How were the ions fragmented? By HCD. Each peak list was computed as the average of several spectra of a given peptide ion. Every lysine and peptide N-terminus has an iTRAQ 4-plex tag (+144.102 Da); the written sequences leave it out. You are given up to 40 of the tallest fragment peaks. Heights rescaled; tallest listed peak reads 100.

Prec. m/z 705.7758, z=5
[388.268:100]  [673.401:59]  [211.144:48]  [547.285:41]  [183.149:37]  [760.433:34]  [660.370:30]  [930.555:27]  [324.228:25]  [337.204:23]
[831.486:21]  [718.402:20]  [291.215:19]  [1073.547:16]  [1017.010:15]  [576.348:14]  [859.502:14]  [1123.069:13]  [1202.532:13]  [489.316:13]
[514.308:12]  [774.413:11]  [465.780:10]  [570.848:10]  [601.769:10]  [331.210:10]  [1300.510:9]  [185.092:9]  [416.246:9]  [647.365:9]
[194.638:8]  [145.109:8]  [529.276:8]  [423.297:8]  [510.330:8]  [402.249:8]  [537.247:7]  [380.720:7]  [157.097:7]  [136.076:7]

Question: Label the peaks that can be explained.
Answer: 291.215 [y1 +K] | 388.268 [y2 +P] | 194.638 [y2^2] | 489.316 [y3 +T] | 576.348 [y4 +S] | 673.401 [y5 +P] | 337.204 [y5^2] | 760.433 [y6 +S] | 380.720 [y6^2] | 859.502 [y7 +V] | 331.210 [b2 +SV] | 547.285 [b4 +SE] | 660.370 [b5 +I] | 774.413 [b6 +N] | 1300.510 [b10] | 529.276 [b4-H2O] | 1202.532 [b10-H3PO4] | 1017.010 [b17-H3PO4^2] | 1073.547 [b18-H3PO4^2] | 157.097 [internal SP-CO] | 183.149 [internal LP-CO] | 185.092 [internal SP] | 211.144 [internal LP] | 324.228 [internal PII] | 423.297 [internal LVPI] | 510.330 [internal PIIVS] | 647.365 [internal PGKGY] | 718.402 [internal PGKGYA] | 136.076 [immonium Y] | 145.109 [whole tag]

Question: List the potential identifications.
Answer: SVSEINS[Phospho]DDELPGKGYALVPIIVSPSTPK
ID confidence: 0.99

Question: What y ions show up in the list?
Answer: y1, y2, y3, y4, y5, y6 and y7.